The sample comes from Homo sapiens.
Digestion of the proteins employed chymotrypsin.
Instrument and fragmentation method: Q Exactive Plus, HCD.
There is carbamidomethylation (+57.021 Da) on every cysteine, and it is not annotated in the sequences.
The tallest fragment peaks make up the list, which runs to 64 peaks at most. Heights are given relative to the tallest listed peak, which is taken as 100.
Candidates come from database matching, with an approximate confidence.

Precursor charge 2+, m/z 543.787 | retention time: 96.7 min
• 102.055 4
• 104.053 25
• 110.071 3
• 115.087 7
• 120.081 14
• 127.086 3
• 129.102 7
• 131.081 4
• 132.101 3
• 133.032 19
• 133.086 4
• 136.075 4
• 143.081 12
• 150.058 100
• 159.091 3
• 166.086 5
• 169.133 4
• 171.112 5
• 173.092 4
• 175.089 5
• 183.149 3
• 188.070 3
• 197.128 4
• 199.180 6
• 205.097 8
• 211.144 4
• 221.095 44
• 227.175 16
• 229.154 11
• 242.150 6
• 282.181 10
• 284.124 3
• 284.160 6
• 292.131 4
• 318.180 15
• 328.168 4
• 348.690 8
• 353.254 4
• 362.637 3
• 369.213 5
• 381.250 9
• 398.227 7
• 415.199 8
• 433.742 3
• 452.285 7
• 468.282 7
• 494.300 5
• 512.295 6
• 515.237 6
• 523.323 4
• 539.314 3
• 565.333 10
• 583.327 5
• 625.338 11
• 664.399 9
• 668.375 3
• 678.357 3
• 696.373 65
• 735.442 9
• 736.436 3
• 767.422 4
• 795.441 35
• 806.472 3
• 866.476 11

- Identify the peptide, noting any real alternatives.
  MPVSPLAVAAM (high, 99%)

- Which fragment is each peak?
  150.058 y1, 696.373 b7, 221.095 y2, 795.441 b8, 104.053 Imm-M, 143.081 int. AA, 625.338 b6, 866.476 b9, 565.333 int. PVSPLA, 282.181 int. PLA, 381.250 int. PLAV, 415.199 b4, 452.285 int. PLAVA, 115.087 int. AA-CO, 284.160 int. PVS, 242.150 int. AVA, 494.300 int. PVSPL, 369.213 int. SPLA, 171.112 int. AV, 523.323 int. PLAVAA, 292.131 y3, 211.144 int. PL, 328.168 b3, 197.128 int. PV, 169.133 int. PV-CO, 668.375 a7, 678.357 b7-H2O, 183.149 int. PL-CO

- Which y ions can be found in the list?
  y1, y2 and y3.